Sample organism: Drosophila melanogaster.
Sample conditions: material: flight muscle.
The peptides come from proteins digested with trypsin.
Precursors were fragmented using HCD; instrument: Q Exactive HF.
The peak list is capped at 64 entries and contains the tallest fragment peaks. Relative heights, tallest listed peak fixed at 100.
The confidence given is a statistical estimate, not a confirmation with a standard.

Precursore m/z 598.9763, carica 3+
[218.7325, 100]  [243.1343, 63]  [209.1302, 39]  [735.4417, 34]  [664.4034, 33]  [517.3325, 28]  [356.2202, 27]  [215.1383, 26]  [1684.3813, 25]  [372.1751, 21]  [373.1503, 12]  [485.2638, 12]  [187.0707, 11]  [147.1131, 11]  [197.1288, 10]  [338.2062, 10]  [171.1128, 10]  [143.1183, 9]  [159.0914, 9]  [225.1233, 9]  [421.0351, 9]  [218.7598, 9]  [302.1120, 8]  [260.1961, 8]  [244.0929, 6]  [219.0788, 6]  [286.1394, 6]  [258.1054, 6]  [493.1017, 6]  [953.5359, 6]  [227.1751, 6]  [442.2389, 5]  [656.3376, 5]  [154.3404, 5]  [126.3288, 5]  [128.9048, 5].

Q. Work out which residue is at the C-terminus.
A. Lysine (K)

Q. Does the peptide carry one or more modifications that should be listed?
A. Yes, it carries oxidation on M10.

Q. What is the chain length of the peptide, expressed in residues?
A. A total of 17 residues.

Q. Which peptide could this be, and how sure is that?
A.
1. VADWALGEAM[+15.9949]AFGSLLK (0.99)

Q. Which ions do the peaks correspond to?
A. y7 735.44; y6 664.40; y5 517.33; int. ADW 373.15; y1 147.11; b2 171.11; a2 143.12; imm W 159.09; y2 260.20; b3 286.14; b6 656.34